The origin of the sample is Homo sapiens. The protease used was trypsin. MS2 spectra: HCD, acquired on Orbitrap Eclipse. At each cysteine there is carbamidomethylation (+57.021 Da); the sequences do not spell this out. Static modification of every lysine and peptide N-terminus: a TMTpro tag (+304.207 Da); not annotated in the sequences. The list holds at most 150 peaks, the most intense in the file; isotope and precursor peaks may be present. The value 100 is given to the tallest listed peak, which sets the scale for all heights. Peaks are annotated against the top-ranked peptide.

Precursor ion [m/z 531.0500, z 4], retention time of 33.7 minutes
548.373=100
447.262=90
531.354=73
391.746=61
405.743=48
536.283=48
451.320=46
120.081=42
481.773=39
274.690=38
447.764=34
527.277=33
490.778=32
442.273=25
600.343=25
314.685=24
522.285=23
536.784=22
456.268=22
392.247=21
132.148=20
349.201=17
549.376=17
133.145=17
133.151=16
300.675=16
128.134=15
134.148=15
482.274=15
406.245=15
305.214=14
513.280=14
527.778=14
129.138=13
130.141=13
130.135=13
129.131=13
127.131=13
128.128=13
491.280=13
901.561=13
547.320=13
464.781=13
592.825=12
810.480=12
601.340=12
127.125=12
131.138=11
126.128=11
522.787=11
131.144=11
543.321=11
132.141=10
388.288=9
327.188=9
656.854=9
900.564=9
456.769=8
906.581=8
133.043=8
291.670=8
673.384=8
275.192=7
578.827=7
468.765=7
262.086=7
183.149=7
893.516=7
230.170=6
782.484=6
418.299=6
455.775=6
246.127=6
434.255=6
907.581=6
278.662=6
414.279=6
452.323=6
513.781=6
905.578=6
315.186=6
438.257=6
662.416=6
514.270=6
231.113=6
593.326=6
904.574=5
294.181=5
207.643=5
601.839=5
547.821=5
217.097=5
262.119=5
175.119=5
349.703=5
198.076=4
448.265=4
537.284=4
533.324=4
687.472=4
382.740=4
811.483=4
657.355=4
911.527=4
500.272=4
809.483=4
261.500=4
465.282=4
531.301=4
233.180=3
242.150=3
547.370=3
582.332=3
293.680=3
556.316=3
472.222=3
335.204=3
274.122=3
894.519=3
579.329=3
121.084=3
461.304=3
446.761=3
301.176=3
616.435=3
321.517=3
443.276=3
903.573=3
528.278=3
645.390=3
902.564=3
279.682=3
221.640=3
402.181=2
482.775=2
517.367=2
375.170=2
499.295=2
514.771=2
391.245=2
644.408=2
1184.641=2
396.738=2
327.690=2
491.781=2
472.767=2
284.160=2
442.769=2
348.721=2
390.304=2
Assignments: y1 = 451.320 | y2 = 548.373 | y2++ = 274.690 | y3 = 662.416 | y4 = 809.483 | b1 = 442.273 | b1++ = 221.640 | b2 = 543.321 | b3 = 600.343 | b3++ = 300.675 | b4++ = 349.201 | b5 = 810.480 | b5++ = 405.743 | b6 = 911.527 | b6++ = 456.268 | b7++ = 536.283 | b8 = 1184.641 | b8++ = 592.825 | b9++ = 656.854 | y3-H2O = 644.408 | y3-NH3 = 645.390 | b3-H2O = 582.332 | b3-H2O++ = 291.670 | b5-H2O++ = 396.738 | b6-H2O = 893.516 | b6-H2O++ = 447.262 | b7-H2O++ = 527.277 | a1 = 414.279 | a5 = 782.484 | int. LQ = 242.150 | int. CL-CO = 246.127 | int. TC = 262.086 | int. FN = 262.119 | int. CL = 274.122 | int. ITC = 375.170 | int. CLQ = 402.181 | int. PITC = 472.222 | immonium F = 120.081 | immonium C(cam) = 133.043 | tag ion = 305.214 | reporter ion = 126.128 | reporter ion = 127.125 | reporter ion = 127.131 | reporter ion = 128.128 | reporter ion = 128.134 | reporter ion = 129.131 | reporter ion = 129.138 | reporter ion = 130.135 | reporter ion = 130.141 | reporter ion = 131.138 | reporter ion = 131.144 | reporter ion = 132.141 | reporter ion = 132.148 | reporter ion = 133.145 | reporter ion = 133.151 | reporter ion = 134.148 | immonium F isotope = 121.084 | y2++ isotope = 275.192 | b3++ isotope = 301.176 | b4++ isotope = 349.703 | b5++ isotope = 406.245 | b1 isotope = 443.276 | b6-H2O++ isotope = 447.764 | b6-H2O++ 2nd isotope = 448.265 | y1 isotope = 452.323 | b6++ isotope = 456.769 | b7-H2O++ isotope = 527.778 | b7-H2O++ 2nd isotope = 528.278 | b7++ isotope = 536.784 | b7++ 2nd isotope = 537.284 | y2 isotope = 549.376 | b8++ isotope = 593.326 | b3 isotope = 601.340 | b9++ isotope = 657.355 | b5 isotope = 811.483 | b6-H2O isotope = 894.519
Best candidate: HTGPITCLQFNPK
Chance of being right: 99%
Lower-ranked matches: none found
Monoisotopic mass: 2120.1698 Da | Intensity explained: 63% | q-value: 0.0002 | Species: Homo sapiens | Observed mass: 2120.171 Da | Residues the ladder does not order: none